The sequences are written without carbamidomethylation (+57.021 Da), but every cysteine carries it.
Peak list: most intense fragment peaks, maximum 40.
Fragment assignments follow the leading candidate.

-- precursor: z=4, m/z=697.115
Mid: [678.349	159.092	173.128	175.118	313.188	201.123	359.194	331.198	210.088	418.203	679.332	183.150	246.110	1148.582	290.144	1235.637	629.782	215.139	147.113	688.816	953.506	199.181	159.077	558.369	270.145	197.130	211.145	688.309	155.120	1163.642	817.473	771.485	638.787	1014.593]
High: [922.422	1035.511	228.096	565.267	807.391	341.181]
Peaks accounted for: 147.113: y_1, 558.369: y_6, 771.485: y_8, 1014.593: y_11, 638.787: b_12(2+), 629.782: b_12-H2O(2+), 159.092: imm. W
Peptide call: HGWIIGEHGDSSVPLWSGVNVAGVALK - tentative

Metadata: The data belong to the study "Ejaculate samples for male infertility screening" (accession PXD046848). Organism of origin: Homo sapiens. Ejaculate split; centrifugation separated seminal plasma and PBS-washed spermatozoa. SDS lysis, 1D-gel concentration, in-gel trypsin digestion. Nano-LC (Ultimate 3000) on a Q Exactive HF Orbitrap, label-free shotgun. Enzymatic digestion was performed using trypsin. Instrument | Q Exactive HF.